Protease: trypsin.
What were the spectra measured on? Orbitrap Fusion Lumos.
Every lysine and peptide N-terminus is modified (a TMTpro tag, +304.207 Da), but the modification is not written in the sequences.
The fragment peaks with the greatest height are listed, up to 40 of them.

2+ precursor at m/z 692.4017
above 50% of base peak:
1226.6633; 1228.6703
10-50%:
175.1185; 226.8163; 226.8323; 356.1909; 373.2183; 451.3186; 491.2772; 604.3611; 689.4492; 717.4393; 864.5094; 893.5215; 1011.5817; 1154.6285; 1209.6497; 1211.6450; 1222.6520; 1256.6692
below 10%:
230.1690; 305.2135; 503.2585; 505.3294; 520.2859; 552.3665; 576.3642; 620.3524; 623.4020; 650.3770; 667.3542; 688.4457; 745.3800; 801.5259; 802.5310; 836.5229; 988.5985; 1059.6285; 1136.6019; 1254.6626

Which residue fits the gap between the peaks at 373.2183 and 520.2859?
Peak-to-peak difference 147.0676; matches phenylalanine (F), residue mass 147.0684.

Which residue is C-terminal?
Arginine, i.e. R.

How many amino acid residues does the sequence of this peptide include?
9 residues in total.

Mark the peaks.
175.1185 [y1] | 373.2183 [y3] | 520.2859 [y4] | 667.3542 [y5] | 893.5215 [y7] | 491.2772 [b2] | 604.3611 [b3] | 717.4393 [b4] | 864.5094 [b5] | 1011.5817 [b6] | 356.1909 [y3-NH3] | 503.2585 [y4-NH3] | 576.3642 [a3] | 689.4492 [a4] | 836.5229 [a5] | 305.2135 [whole tag]

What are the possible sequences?
GELLFFPTR (near certain)

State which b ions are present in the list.
b2, b3, b4, b5 and b6.